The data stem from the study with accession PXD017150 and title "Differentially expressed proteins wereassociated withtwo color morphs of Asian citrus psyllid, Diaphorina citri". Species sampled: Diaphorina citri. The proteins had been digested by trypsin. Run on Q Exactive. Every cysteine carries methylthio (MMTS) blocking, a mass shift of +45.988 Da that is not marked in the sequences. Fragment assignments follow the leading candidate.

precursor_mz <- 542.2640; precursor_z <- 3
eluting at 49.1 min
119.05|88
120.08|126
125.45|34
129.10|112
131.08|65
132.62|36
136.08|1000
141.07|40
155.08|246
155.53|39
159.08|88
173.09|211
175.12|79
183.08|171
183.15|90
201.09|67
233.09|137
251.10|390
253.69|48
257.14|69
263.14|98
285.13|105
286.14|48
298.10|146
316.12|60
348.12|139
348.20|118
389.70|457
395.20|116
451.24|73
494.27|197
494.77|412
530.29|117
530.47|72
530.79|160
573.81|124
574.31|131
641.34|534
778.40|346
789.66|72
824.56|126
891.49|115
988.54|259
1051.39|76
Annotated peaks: 175.12 y1 +R, 395.20 y3 +YG, 494.27 y4 +V, 641.34 y5 +F, 778.40 y6 +H, 389.70 y6++, 891.49 y7 +L, 988.54 y8 +P, 494.77 y8++, 530.29 y9++ +A, 573.81 y10++ +S, 201.09 b2 +EA, 316.12 b3 +D, 183.08 b2-H2O, 298.10 b3-H2O, 173.09 a2, 131.08 internal-SA-CO, 141.07 internal-SA-H2O, 159.08 internal-SA, 233.09 internal-YS-H2O, 251.10 internal-YS, 257.14 internal-HF-CO, 263.14 internal-VY, 285.13 internal-HF, 348.20 internal-PLH, 120.08 F immonium, 136.08 Y immonium, 574.31 y10++ isotope
Best match: EADYSAPLHFVYGR
Match confidence: 99%
Mods: none; Formula: C75H105N19O22; Monoisotopic mass: 1623.7682 Da; Precursor error: +1.2 ppm; Species: Diaphorina citri; Residues the ladder does not order: E1-A2, Y12-G13